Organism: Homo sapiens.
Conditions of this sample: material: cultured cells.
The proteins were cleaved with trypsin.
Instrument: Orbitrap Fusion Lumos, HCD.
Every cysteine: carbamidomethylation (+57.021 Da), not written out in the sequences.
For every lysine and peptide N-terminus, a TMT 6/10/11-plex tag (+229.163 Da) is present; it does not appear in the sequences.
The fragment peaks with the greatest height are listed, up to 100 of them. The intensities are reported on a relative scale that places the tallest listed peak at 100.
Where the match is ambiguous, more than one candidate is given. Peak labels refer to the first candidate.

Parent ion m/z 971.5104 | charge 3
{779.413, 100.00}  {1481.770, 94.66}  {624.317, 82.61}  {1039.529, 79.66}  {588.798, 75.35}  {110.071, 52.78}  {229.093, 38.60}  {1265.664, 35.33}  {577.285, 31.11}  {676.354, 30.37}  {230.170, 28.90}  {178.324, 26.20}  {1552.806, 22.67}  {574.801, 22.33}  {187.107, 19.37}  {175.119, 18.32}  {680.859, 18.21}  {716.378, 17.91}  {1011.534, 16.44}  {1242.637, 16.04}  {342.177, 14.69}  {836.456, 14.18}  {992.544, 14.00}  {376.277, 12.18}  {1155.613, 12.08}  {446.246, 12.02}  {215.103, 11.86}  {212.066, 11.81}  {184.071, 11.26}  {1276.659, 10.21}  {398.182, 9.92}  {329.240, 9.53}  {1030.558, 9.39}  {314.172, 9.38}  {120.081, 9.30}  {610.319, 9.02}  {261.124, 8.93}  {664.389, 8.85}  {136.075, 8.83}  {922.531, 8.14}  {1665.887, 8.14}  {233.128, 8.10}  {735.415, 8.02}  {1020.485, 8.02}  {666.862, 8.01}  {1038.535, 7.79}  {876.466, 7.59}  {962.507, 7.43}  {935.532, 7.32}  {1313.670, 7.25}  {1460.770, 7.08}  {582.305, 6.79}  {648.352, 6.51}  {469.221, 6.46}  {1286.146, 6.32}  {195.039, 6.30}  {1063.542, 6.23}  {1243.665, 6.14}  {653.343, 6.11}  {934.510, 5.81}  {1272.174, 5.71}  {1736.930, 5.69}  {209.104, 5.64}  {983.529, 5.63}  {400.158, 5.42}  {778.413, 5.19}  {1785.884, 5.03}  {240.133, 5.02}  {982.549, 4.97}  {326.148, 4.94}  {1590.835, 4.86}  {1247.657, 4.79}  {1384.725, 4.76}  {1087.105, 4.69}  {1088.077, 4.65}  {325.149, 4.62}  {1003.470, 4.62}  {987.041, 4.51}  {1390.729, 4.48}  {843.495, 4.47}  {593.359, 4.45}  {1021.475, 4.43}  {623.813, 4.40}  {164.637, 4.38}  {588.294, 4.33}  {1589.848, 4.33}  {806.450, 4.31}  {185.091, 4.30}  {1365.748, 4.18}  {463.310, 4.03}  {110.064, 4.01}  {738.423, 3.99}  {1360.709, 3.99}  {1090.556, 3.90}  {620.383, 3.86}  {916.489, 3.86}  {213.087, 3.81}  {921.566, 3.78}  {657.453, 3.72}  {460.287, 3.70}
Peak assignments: 175.119: y1, 836.456: y8, 935.532: y9, 992.544: y10, 1155.613: y11, 1242.637: y12, 1313.670: y13, 1384.725: y14, 1481.770: y15, 1552.806: y16, 1665.887: y17, 1736.930: y18, 329.240: b1, 664.389: b4, 779.413: b5, 876.466: b6, 1039.529: b7, 588.798: b8++, 624.317: b9++, 1360.709: b10, 680.859: b10++, 716.378: b11++, 1011.534: a7, 185.091: int(DP-CO), 209.104: int(HA), 213.087: int(DP), 233.128: int(PY-CO), 240.133: int(APA), 261.124: int(PY), 398.182: int(PYH), 469.221: int(PYHA), 582.305: int(PYHAL), 653.343: int(PYHALA), 110.071: immonium H, 136.075: immonium Y, 230.170: intact tag
Proposed peptides:
- VYTADPYHALAPAASYGVGAVASLYR: 99%
PTMs: only the fixed ones
Formula: C132[13C]4H203N32[15N]O38
Theoretical neutral mass: 2911.5071 Da
Intensity explained: 59%
Bonds covered: 17 of 25
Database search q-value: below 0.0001